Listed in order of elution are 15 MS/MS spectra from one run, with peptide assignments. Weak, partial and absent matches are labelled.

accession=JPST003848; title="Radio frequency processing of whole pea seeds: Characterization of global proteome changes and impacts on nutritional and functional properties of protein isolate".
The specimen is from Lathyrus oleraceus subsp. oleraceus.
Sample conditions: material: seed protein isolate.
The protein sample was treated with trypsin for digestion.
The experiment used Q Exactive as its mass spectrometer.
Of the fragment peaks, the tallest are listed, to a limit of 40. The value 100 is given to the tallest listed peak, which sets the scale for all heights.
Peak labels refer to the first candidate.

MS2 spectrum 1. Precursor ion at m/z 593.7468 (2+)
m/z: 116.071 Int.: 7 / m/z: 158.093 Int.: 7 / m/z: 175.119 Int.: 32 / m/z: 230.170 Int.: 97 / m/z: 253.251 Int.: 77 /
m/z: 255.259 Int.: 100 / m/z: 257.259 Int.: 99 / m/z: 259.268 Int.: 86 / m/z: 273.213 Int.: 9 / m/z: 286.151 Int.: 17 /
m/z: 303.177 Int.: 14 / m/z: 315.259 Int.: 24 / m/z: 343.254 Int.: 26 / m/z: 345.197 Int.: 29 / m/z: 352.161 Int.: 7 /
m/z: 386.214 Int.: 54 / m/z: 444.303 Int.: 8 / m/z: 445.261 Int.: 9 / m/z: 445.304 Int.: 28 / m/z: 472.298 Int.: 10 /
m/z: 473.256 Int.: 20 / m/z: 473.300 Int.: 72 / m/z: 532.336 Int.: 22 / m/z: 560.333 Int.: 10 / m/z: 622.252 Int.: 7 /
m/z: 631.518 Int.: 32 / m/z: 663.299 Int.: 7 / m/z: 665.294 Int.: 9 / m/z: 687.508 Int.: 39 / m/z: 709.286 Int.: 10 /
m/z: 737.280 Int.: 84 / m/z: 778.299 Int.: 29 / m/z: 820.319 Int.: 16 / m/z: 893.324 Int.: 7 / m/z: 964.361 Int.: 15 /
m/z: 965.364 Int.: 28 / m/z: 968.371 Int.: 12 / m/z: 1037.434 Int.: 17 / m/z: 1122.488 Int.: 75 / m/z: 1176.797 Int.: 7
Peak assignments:
- 175.119: y1 +R
- 303.177: y2 +Q
- 345.197: b1 +[+229.1629]-D
- 473.256: b2 +Q
- 622.252: b3 +C[+45.9877]
- 737.280: b4 +D
- 158.093: y1-NH3
- 286.151: y2-NH3
- 386.214: y3-CH4SO
- 778.299: y6-CH4SO
- 820.319: b5-CH4SO
- 445.261: a2
- 709.286: a4
- 230.170: intact tag
Best candidate: [+229.1629]-DQC[+45.9877]DM[+15.9949]QR
Reliability: 90%
Not ruled out: none found

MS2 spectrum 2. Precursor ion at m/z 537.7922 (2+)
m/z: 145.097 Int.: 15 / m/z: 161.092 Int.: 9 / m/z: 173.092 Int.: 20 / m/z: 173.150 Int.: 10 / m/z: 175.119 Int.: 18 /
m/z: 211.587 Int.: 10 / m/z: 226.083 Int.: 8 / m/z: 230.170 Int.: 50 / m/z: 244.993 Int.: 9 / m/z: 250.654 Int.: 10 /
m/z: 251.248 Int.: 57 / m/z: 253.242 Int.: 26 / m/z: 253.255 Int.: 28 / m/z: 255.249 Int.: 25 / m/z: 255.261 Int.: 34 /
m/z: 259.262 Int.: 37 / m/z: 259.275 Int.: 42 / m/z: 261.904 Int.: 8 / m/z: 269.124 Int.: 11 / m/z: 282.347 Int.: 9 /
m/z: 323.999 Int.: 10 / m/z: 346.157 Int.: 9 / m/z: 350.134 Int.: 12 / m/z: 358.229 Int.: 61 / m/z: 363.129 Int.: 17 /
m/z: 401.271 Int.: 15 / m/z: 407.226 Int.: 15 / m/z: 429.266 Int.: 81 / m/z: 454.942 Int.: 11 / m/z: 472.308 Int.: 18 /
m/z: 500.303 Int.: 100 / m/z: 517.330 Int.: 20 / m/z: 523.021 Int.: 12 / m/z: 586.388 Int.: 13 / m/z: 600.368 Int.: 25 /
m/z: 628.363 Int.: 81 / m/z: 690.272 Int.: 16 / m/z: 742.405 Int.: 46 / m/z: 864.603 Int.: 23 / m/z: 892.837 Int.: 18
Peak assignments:
- 161.092: y2 +AA
- 358.229: b1 +[TMT6plex]-Q
- 429.266: b2 +A
- 500.303: b3 +A
- 628.363: b4 +Q
- 742.405: b5 +N
- 401.271: a2
- 472.308: a3
- 600.368: a4
- 230.170: intact tag
Best candidate: [TMT6plex]-QAAQNATAA
Reliability: 85%
Not ruled out: anything else (15%)

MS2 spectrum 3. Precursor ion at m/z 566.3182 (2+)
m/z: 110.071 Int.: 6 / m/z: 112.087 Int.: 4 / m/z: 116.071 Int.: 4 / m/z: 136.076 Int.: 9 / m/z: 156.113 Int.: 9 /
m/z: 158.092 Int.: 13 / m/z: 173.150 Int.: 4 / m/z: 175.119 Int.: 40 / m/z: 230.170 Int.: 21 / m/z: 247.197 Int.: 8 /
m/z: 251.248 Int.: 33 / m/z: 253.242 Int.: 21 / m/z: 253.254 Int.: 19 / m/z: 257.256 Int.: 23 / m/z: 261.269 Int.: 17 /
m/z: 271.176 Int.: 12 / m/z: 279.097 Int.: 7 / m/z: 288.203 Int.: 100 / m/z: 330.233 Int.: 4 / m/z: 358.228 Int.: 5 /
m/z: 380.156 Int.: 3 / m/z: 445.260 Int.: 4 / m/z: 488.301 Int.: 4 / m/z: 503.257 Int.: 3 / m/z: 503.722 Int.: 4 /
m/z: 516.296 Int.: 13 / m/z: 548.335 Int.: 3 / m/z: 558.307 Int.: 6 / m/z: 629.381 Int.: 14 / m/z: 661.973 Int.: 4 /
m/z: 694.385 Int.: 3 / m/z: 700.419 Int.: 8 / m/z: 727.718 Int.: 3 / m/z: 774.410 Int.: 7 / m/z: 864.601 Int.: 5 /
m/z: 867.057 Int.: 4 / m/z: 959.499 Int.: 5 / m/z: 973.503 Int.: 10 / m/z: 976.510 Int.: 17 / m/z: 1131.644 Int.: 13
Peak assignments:
- 175.119: y1 +R
- 503.257: y4 +AQE
- 774.410: y7 +SAL
- 358.228: b1 +[TMT6plex]-Q
- 445.260: b2 +S
- 516.296: b3 +A
- 629.381: b4 +L
- 700.419: b5 +A
- 158.092: y1-NH3
- 330.233: a1
- 488.301: a3
- 112.087: Imm-R-NH3
- 230.170: intact tag
Best candidate: [TMT6plex]-QSALAQER
Reliability: 85%
Not ruled out: anything else (15%)

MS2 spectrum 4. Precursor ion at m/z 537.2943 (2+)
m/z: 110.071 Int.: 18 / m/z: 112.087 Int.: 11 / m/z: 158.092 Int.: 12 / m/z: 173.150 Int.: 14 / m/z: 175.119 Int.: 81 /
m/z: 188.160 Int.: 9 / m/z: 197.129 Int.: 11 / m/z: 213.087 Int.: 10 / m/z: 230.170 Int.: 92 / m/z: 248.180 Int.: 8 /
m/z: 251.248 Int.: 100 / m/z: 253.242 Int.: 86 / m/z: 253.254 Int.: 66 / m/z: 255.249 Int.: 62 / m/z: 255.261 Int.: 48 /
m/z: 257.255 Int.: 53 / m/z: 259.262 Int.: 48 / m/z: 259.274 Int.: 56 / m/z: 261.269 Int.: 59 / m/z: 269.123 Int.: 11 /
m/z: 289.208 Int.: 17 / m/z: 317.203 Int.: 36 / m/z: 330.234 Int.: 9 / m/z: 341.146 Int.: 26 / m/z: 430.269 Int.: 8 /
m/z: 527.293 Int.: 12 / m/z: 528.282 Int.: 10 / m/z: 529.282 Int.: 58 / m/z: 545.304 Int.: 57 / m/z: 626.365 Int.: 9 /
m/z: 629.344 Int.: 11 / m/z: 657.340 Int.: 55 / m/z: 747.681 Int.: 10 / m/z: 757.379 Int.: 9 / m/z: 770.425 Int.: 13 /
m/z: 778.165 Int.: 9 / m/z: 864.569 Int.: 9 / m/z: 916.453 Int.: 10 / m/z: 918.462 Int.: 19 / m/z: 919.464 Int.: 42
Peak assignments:
- 175.119: y1 +R
- 545.304: y4 +QIE
- 757.379: y6 +PD
- 317.203: b1 +[TMT6plex]-S
- 529.282: b3 +PD
- 657.340: b4 +Q
- 770.425: b5 +I
- 158.092: y1-NH3
- 527.293: y4-H2O
- 289.208: a1
- 629.344: a4
- 528.282: precursor-H2O++
- 341.146: int PDQ
- 112.087: Imm-R-NH3
- 230.170: intact tag
Best candidate: [TMT6plex]-SPDQIER
Reliability: 70%
Not ruled out: anything else (30%)

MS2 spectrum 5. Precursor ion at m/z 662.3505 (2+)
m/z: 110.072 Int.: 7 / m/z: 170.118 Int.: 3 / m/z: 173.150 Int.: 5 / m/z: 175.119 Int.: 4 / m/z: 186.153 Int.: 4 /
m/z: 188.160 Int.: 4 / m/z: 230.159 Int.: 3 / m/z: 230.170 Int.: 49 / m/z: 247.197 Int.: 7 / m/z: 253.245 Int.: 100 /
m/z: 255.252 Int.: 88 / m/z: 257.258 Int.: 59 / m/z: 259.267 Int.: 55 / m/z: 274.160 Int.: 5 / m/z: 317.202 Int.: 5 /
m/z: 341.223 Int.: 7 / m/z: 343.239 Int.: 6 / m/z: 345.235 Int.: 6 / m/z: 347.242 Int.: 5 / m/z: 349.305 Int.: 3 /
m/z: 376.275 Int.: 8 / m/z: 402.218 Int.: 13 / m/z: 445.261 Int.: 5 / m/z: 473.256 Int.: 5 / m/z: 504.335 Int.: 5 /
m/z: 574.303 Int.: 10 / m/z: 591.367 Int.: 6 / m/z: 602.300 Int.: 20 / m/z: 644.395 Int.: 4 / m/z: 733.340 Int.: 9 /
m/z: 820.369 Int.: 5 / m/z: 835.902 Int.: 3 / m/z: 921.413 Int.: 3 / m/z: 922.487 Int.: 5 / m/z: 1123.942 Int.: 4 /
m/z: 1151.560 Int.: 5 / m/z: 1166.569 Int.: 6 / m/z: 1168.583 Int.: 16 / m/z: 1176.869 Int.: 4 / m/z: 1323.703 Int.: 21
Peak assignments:
- 376.275: y1 +K[TMT6plex]
- 504.335: y2 +Q
- 591.367: y3 +S
- 922.487: y6 +AEM
- 402.218: b2 +[TMT6plex]-GD
- 473.256: b3 +A
- 602.300: b4 +E
- 733.340: b5 +M
- 820.369: b6 +S
- 445.261: a3
- 574.303: a4
- 1323.703: precursor
- 230.170: intact tag
Best candidate: [TMT6plex]-GDAEMSQK[TMT6plex]
Reliability: 90%
Not ruled out: none found

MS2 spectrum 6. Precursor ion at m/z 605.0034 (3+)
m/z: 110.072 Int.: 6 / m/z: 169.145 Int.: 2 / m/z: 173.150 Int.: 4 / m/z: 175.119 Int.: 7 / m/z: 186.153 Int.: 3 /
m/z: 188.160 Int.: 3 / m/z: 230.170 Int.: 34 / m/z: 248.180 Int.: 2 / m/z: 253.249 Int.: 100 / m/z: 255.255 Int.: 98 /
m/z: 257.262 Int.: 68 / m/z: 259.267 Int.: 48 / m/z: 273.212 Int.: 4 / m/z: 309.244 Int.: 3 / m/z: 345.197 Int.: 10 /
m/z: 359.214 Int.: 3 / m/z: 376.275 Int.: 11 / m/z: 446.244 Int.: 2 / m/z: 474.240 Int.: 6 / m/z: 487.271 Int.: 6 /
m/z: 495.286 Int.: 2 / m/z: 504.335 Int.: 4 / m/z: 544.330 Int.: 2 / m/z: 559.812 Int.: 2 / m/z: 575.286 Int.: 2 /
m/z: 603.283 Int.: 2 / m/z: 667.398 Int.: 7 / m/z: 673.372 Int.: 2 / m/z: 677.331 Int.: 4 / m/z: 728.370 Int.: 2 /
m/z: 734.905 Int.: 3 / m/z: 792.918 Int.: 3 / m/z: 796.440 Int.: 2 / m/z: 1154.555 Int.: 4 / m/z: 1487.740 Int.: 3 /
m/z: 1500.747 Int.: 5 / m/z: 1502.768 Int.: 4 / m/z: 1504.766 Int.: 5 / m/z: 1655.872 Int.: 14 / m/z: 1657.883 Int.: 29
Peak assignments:
- 376.275: y1 +K[TMT6plex]
- 504.335: y2 +Q
- 667.398: y3 +Y
- 796.440: y4 +E
- 734.905: y8++
- 345.197: b1 +[TMT6plex]-D
- 474.240: b2 +E
- 603.283: b3 +E
- 446.244: a2
- 575.286: a3
- 230.170: intact tag
Best candidate: [TMT6plex]-DEEGK[TMT6plex]EYQK[TMT6plex]
Reliability: 90%
Not ruled out: none found

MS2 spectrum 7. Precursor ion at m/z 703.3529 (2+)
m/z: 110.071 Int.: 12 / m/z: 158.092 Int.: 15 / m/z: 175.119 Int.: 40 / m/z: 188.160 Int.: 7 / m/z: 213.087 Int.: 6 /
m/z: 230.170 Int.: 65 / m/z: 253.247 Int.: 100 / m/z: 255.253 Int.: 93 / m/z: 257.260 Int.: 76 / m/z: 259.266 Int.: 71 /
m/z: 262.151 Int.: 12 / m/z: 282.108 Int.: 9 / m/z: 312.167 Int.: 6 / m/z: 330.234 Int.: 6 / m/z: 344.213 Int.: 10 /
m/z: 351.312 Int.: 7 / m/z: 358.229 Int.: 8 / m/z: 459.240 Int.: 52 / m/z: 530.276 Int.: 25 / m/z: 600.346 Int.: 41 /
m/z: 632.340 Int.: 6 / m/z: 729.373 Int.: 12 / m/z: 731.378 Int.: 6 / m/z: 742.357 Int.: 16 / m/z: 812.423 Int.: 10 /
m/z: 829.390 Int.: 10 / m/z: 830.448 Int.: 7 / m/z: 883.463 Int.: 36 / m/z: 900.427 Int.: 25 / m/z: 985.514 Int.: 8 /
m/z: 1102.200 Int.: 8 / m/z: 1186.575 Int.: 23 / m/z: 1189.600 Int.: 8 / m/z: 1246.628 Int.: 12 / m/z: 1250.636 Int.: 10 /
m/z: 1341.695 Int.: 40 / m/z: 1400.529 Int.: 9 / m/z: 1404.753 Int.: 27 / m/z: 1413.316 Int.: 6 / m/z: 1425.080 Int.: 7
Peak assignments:
- 175.119: y1 +R
- 344.213: b1 +[TMT6plex]-N
- 459.240: b2 +D
- 530.276: b3 +A
- 742.357: b5 +PD
- 829.390: b6 +S
- 900.427: b7 +A
- 158.092: y1-NH3
- 600.346: y6-CH4SO
- 812.423: y8-CH4SO
- 883.463: y9-CH4SO
- 230.170: intact tag
Best candidate: [TMT6plex]-NDAPDSAIAM[Oxidation]R
Reliability: 90%
Not ruled out: none found

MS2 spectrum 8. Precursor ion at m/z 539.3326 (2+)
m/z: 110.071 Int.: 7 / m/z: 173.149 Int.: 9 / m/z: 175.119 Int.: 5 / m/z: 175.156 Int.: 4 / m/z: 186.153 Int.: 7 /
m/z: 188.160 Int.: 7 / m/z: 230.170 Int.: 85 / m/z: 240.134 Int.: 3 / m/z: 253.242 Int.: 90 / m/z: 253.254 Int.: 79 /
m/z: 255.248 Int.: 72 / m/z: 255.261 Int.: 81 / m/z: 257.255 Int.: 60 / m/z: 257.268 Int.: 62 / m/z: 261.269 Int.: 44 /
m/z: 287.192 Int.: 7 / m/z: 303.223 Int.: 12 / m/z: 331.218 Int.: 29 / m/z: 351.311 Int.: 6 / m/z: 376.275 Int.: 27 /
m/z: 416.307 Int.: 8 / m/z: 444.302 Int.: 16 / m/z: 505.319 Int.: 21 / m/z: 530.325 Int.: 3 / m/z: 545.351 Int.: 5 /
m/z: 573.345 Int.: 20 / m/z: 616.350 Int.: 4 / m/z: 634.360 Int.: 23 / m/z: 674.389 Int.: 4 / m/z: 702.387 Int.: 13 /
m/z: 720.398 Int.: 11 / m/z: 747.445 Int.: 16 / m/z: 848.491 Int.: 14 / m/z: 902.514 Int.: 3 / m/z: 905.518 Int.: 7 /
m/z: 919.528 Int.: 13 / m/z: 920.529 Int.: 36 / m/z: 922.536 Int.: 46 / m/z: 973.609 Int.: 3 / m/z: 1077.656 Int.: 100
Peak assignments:
- 175.119: y1 +R
- 444.302: y3 +LR
- 545.351: y4 +T
- 331.218: b1 +[TMT6plex]-T
- 634.360: b4 +TTT
- 747.445: b5 +L
- 616.350: b4-H2O
- 303.223: a1
- 505.319: a3
- 530.325: precursor-H2O++
- 1077.656: precursor
- 230.170: intact tag
Best candidate: [TMT6plex]-TTTTLRR
Reliability: 75%
Not ruled out: anything else (25%)

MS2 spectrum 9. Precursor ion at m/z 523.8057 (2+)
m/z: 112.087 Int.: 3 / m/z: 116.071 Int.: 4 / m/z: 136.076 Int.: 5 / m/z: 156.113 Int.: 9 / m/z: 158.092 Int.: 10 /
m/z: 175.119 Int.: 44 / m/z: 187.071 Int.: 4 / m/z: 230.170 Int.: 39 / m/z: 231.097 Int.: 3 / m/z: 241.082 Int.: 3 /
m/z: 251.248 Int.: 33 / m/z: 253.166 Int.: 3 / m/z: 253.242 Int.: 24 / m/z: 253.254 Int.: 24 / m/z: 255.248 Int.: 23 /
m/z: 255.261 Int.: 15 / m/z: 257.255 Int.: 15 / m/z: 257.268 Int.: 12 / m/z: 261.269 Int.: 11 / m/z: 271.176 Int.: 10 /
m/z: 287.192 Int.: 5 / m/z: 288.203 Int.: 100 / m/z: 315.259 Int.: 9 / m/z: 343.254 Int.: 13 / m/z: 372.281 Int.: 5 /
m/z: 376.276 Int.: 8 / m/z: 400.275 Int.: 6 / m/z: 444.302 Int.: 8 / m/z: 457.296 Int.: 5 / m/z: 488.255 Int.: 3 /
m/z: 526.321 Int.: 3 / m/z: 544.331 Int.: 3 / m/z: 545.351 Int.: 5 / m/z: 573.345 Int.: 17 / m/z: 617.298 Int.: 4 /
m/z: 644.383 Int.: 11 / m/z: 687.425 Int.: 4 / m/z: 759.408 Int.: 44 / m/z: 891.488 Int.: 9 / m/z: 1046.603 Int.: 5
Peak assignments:
- 175.119: y1 +R
- 288.203: y2 +I
- 343.254: b1 +[TMT6plex]-L
- 444.302: b2 +T
- 573.345: b3 +E
- 644.383: b4 +A
- 759.408: b5 +D
- 158.092: y1-NH3
- 271.176: y2-NH3
- 315.259: a1
- 545.351: a3
- 1046.603: precursor
- 187.071: int AD
- 231.097: int TE
- 112.087: Imm-R-NH3
- 230.170: intact tag
Best candidate: [TMT6plex]-LTEADIR
Reliability: 90%
Not ruled out: none found

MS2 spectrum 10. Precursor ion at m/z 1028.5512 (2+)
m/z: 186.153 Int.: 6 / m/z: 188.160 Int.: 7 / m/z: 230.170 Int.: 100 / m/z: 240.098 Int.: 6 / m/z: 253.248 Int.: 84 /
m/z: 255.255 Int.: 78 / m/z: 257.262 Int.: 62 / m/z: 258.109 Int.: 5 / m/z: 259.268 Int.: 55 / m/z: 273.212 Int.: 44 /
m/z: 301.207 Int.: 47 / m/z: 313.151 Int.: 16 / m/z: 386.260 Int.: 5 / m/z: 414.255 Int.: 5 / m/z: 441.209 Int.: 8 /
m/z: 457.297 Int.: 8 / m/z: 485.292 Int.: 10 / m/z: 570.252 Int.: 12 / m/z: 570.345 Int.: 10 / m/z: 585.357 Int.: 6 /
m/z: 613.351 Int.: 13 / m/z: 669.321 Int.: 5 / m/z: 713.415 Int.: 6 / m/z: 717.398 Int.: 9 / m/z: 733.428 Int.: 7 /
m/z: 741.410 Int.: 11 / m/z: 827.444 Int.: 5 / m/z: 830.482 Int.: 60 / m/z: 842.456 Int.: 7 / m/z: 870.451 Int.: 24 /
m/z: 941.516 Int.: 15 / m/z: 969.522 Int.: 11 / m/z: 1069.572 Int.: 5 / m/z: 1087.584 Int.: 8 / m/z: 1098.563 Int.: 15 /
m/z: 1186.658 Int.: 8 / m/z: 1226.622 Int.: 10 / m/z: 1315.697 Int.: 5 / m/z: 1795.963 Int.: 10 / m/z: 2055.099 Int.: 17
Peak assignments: none
Best candidate: no peptide assigned

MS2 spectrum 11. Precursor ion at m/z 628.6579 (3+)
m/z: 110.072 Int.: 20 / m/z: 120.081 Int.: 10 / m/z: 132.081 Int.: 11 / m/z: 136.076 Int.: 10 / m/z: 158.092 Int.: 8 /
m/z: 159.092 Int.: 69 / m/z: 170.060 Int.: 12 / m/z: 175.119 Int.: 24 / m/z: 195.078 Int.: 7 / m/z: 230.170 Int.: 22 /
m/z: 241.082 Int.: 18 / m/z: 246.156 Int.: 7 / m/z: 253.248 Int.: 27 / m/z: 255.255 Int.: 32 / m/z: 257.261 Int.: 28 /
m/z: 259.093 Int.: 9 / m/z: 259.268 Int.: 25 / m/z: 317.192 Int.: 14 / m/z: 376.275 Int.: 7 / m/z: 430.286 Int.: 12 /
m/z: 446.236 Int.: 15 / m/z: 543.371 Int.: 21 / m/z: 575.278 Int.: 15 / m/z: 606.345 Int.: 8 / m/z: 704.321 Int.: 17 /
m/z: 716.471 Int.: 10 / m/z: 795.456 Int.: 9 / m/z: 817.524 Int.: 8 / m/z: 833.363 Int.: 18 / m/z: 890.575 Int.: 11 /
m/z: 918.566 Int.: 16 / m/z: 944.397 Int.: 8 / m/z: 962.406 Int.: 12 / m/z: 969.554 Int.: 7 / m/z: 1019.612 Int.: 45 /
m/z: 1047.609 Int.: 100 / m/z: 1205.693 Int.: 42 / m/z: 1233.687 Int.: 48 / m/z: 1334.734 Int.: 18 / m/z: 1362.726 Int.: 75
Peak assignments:
- 175.119: y1 +R
- 430.286: b2 +[TMT6plex]-SI
- 543.371: b3 +L
- 795.456: b5 +HD
- 158.092: y1-NH3
- 110.072: Imm-H
- 159.092: Imm-W
- 230.170: intact tag
Best candidate: [TMT6plex]-SILHDEDENIQWR
Reliability: 30%
Not ruled out: anything else (70%)
Another precursor seems to contribute: [TMT6plex]-K[TMT6plex]ETTEWEWEEEEEAAR (4+, m/z 628.31): y2 246.156, y3 317.192, y4 446.236, y5 575.278, y6 704.321, b2 716.471, b3 817.524, y7 833.363, b4 918.566, y8 962.406, b5 1047.609, b6 1233.687, b7 1362.726

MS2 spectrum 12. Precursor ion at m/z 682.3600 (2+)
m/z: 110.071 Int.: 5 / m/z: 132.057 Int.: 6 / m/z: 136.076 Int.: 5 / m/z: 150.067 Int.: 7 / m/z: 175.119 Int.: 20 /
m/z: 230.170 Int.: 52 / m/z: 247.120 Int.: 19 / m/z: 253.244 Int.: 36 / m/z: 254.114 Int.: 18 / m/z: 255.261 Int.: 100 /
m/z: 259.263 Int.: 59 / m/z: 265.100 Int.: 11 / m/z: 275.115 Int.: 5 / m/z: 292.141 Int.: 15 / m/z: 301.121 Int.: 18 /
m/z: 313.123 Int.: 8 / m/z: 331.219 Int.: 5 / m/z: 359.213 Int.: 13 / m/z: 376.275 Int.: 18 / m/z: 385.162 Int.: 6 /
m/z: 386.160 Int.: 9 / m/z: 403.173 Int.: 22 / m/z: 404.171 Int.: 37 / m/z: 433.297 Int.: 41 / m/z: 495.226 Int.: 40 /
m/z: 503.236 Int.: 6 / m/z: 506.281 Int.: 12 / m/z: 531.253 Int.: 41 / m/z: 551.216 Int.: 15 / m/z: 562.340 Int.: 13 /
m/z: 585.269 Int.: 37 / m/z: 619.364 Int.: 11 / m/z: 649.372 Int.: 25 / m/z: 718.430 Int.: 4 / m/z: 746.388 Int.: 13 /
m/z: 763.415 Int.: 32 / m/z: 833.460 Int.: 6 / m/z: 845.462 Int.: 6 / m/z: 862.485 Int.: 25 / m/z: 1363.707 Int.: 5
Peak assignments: none
Best candidate: no reliable match

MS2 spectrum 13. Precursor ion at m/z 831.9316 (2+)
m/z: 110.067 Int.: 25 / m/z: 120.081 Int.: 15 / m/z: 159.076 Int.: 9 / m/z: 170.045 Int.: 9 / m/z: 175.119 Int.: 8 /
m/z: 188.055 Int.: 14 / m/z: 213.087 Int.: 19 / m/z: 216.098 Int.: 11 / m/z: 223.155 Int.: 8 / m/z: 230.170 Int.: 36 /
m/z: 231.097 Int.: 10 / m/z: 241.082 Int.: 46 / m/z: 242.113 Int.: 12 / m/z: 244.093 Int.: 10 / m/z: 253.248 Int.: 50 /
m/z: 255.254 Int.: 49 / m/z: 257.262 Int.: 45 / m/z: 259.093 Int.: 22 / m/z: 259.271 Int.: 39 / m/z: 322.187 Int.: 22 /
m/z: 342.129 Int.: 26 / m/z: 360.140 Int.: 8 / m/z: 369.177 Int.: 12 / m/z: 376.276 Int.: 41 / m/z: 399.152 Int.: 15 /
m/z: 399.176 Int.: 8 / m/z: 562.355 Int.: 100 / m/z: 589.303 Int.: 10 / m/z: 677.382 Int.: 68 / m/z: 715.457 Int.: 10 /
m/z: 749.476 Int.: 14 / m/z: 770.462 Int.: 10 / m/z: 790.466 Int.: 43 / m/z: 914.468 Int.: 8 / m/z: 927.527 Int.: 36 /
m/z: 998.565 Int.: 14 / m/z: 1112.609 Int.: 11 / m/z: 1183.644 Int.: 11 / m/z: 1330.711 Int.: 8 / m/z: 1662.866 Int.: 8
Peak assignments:
- 175.119: y1 +R
- 322.187: y2 +F
- 589.303: b3 +[TMT6plex]-TEE
- 914.468: b6 +IPD
- 1112.609: b8 +VV
- 120.081: Imm-F
- 230.170: intact tag
Best candidate: [TMT6plex]-TEEIPDVVNDFR
Reliability: 70%
Not ruled out: anything else (30%)

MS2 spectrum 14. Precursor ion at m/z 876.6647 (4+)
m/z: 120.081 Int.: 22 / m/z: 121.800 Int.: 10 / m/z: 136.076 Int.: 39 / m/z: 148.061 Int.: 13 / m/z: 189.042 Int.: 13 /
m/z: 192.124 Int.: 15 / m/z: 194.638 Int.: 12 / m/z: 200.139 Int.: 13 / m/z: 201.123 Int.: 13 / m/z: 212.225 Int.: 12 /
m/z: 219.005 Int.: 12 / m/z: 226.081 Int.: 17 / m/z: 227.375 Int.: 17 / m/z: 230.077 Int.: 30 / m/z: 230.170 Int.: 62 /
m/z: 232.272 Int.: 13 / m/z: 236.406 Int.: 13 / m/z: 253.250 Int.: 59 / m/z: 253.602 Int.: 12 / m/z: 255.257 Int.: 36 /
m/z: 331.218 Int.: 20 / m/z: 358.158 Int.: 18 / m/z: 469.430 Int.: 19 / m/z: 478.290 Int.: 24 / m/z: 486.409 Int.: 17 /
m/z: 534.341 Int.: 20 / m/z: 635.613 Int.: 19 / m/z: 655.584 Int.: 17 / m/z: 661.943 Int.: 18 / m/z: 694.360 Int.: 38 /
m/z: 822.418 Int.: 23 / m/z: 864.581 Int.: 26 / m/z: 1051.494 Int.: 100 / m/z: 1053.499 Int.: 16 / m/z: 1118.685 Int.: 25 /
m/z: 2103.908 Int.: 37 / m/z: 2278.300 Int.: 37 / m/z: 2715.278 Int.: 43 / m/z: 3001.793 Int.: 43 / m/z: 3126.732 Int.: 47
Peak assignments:
- 148.061: y1 +E
- 331.218: b1 +[TMT6plex]-T
- 478.290: b2 +F
- 694.360: b4 +SE
- 822.418: b5 +Q
- 1051.494: b7 +ND
- 120.081: Imm-F
- 136.076: Imm-Y
- 230.170: intact tag
Best candidate: [TMT6plex]-TFSEQNDIEEVIDNIEDAGEDDK[TMT6plex]QYE
Reliability: 60%
Not ruled out: anything else (40%)

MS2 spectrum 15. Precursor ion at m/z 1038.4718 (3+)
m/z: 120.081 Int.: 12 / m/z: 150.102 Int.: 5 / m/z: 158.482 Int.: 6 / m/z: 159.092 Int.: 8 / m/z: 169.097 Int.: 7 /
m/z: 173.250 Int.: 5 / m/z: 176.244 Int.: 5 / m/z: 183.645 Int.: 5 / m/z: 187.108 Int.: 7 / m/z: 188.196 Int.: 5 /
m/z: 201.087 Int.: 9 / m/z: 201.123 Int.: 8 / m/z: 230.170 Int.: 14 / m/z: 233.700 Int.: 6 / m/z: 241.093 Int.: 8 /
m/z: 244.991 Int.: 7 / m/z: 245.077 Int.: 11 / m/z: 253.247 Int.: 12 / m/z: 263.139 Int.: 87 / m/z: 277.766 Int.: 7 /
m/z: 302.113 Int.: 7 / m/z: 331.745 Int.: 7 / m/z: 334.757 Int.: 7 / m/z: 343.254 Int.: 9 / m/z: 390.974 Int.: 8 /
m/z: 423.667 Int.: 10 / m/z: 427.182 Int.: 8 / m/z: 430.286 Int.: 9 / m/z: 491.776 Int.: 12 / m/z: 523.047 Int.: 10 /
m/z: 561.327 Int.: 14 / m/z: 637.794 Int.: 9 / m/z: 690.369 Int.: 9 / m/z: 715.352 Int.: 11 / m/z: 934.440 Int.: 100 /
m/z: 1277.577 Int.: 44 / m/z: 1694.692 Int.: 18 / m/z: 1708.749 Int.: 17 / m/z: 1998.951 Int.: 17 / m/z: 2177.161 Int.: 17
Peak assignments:
- 263.139: y2 +PF
- 343.254: b1 +[TMT6plex]-L
- 430.286: b2 +S
- 561.327: b3 +M
- 690.369: b4 +E
- 934.440: b6 +ED
- 1277.577: b9 +VED
- 169.097: int AP
- 187.108: int VS
- 201.087: int AE
- 201.123: int SL
- 245.077: int ED
- 302.113: int WD
- 120.081: Imm-F
- 159.092: Imm-W
- 230.170: intact tag
Best candidate: [TMT6plex]-LSMEEDVEDVSNGSAEVWDESLEAPF
Reliability: 90%
Not ruled out: none found